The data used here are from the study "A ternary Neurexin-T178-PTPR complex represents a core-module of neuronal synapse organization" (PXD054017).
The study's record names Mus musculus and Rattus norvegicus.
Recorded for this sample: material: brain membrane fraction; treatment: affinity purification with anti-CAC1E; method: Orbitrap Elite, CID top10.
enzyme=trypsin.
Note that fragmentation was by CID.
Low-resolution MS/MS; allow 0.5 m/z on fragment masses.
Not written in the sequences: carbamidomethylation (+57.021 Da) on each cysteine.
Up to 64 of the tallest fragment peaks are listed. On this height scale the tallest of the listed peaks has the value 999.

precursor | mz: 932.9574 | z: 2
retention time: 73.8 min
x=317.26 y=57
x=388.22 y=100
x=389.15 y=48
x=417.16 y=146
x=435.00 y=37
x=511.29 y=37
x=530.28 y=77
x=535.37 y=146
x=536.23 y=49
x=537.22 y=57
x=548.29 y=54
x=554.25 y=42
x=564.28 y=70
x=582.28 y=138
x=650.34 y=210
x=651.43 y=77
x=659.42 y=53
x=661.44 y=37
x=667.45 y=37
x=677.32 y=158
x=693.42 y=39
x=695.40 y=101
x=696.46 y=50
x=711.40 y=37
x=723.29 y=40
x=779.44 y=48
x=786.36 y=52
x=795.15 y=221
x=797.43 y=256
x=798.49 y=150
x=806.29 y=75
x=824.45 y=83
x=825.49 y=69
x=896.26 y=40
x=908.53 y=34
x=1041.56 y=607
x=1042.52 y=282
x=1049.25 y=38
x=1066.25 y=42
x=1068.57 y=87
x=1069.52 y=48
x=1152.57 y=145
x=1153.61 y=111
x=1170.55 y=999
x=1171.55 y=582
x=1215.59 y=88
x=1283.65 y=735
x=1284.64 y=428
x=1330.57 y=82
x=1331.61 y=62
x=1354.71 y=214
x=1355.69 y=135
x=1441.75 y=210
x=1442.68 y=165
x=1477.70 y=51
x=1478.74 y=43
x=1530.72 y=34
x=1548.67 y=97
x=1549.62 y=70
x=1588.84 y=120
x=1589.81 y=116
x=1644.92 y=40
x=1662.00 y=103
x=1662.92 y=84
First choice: YLFSAIEDEFDFALGK (confidence 99%)
Modified residues: none; Intensity explained: 89%; Bonds covered: 12 of 15; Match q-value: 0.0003
Assigned peaks: y3 at 317.26 | y4 at 388.22 | b4 at 511.29 | y5 at 535.37 | y5 13C at 536.23 | a5 at 554.25 | b5-H2O at 564.28 | b5 at 582.28 | y6 at 650.34 | y6 13C at 651.43 | a6 at 667.45 | b6-H2O at 677.32 | b6 at 695.40 | b6 13C at 696.46 | y7-H2O at 779.44 | y14++ at 795.15 | y7 at 797.43 | y7 13C at 798.49 | b7 at 824.45 | y8-H2O at 908.53 | y9 at 1041.56 | y9 13C at 1042.52 | b9 at 1068.57 | b9 13C at 1069.52 | y10-H2O at 1152.57 | y10-H2O 13C at 1153.61 | y10 at 1170.55 | y10 13C at 1171.55 | b10 at 1215.59 | y11 at 1283.65 | y11 13C at 1284.64 | b11 at 1330.57 | b11 13C at 1331.61 | y12 at 1354.71 | y12 13C at 1355.69 | y13 at 1441.75 | y13 13C at 1442.68 | b12 at 1477.70 | b12 13C at 1478.74 | b13-H2O at 1530.72 | b13 at 1548.67 | b13 13C at 1549.62 | y14 at 1588.84 | y14 13C at 1589.81 | b14 at 1662.00 | b14 13C at 1662.92